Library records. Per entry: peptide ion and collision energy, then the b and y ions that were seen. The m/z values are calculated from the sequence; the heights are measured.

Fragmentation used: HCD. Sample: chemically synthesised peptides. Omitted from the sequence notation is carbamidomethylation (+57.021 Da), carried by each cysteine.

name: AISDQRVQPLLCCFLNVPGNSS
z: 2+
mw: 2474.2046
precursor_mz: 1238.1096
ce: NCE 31
MZ                  Relative intensity  annotation
307.125             3                   y3
461.199             100                 y5
515.246             1                   b5
560.267             10                  y6
671.347             3                   b6
674.310             4                   y7
691.366             2                   b12(2+)
770.416             5                   b7
787.394             4                   y8
844.916             1                   b14(2+)
898.474             23                  b8
901.458             1                   b15(2+)
958.479             1                   b16(2+)
1008.014            7                   b17(2+)
1108.611            5                   b10
1221.695            9                   b11
1381.726            2                   b12
END

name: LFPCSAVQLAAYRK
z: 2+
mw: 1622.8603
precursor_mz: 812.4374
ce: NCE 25
MZ                  Relative intensity  annotation
147.113             1                   y1
261.160             3                   b2
303.214             1                   y2
466.277             1                   y3
537.314             2                   y4
605.275             1                   b5
608.352             2                   y5
633.835             1                   y11(2+)
676.312             1                   b6
682.361             100                 y12(2+)
721.436             2                   y6
739.385             1                   b13(2+)
755.895             5                   y13(2+)
775.381             1                   b7
849.494             4                   y7
903.439             1                   b8
948.562             2                   y8
1016.523            1                   b9
1019.600            1                   y9
1087.560            1                   b10
1106.632            3                   y10
1266.662            1                   y11
1363.715            10                  y12
END

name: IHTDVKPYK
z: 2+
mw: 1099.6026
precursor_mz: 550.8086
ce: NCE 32
MZ                  Relative intensity  annotation
147.113             31                  y1
251.150             100                 b2
310.176             7                   y2
352.198             9                   b3
407.229             66                  y3
467.225             8                   b4
477.756             9                   b8(2+)
494.267             93                  y8(2+)
535.324             8                   y4
566.293             6                   b5
634.392             19                  y5
694.388             4                   b6
749.419             14                  y6
850.467             94                  y7
987.526             4                   y8
END

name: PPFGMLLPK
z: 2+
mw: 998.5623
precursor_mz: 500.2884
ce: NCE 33
MZ                  Relative intensity  annotation
147.113             13                  y1
195.113             3                   b2
244.166             100                 y2
342.181             6                   b3
357.250             7                   y3
399.203             6                   b4
403.236             1                   y7(2+)
451.762             46                  y8(2+)
470.334             2                   y4
530.243             21                  b5
601.374             3                   y5
643.327             55                  b6
658.396             19                  y6
756.411             51                  b7
805.464             23                  y7
902.517             30                  y8
END

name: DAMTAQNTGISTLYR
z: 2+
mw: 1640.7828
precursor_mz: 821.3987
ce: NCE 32
MZ                  Relative intensity  annotation
175.119             18                  y1
187.071             24                  b2
318.112             24                  b3
338.182             18                  y2
419.159             19                  b4
451.266             13                  y3
490.197             7                   b5
552.314             13                  y4
639.346             63                  y5
728.367             2                   y13(2+)
752.430             14                  y6
809.452             72                  y7
910.499             58                  y8
1024.542            100                 y9
1152.601            93                  y10
1223.638            74                  y11
1324.686            45                  y12
1455.726            4                   y13
END

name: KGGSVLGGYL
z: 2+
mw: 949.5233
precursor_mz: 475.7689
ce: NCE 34
MZ                  Relative intensity  annotation
132.102             100                 y1
186.124             2                   b2
243.145             2                   b3
271.668             4                   b6(2+)
295.165             26                  y2
300.179             11                  b7(2+)
328.690             4                   b8(2+)
330.177             2                   b4
352.187             1                   y3
409.208             1                   y4
410.222             1                   b9(2+)
429.246             11                  b5
522.292             1                   y5
542.330             10                  b6
599.351             6                   b7
656.373             44                  b8
819.436             28                  b9
END

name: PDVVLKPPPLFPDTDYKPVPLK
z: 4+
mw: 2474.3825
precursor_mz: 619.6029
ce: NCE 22
MZ                  Relative intensity  annotation
147.113             9                   y1
213.087             50                  b2
312.155             38                  b3
326.705             2                   b6(2+)
357.250             5                   y3
375.231             13                  b7(2+)
411.224             22                  b4
422.768             59                  y7(2+)
423.758             20                  b8(2+)
424.899             5                   y11(3+)
472.284             5                   b9(2+)
473.922             4                   y12(3+)
524.308             19                  b5
528.826             9                   b10(2+)
530.805             35                  y9(2+)
543.968             2                   y14(3+)
553.371             17                  y5
576.319             6                   y15(3+)
602.360             19                  b11(2+)
608.670             100                 y16(3+)
636.845             40                  y11(2+)
641.680             2                   b17(3+)
651.368             14                  y17(3+)
652.403             22                  b6
689.063             15                  y18(3+)
707.054             3                   b19(3+)
708.400             9                   b13(2+)
710.380             12                  y12(2+)
722.085             34                  y19(3+)
739.405             3                   b20(3+)
755.108             52                  y20(3+)
766.922             5                   y13(2+)
777.100             6                   b21(3+)
793.451             23                  y21(3+)
815.448             16                  y14(2+)
816.438             23                  b15(2+)
863.974             9                   y15(2+)
912.501             15                  y16(2+)
1056.645            2                   b10
1203.714            5                   b11
END